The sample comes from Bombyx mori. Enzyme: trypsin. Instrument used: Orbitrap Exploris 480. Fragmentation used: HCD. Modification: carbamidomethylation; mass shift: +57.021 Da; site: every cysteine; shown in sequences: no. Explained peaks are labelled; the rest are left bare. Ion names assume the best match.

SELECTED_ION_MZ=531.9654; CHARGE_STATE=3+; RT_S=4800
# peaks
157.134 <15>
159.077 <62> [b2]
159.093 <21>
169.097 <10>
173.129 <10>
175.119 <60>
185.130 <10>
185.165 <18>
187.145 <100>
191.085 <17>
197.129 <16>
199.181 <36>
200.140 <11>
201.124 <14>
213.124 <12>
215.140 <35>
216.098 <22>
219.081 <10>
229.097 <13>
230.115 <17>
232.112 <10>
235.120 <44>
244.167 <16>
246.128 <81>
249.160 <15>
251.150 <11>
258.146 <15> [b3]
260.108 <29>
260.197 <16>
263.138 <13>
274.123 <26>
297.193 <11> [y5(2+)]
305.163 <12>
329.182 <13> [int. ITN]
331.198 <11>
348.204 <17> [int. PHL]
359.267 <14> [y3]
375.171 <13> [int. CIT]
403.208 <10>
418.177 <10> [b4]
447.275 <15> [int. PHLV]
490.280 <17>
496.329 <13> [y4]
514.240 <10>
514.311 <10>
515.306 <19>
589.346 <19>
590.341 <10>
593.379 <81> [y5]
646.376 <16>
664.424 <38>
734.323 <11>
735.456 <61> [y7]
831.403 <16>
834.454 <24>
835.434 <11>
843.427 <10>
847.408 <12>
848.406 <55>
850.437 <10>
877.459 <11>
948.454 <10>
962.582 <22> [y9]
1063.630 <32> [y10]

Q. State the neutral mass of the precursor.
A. First m/z − 1.00728, then × 3: 1592.874 Da.

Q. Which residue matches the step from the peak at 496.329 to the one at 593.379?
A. The residue mass of proline (P) is 97.053, which matches the gap of 97.050.

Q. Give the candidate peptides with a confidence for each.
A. SAVCITNLAAPHLVK 99%

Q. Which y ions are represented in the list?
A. y3, y4, y5, y7, y9 and y10.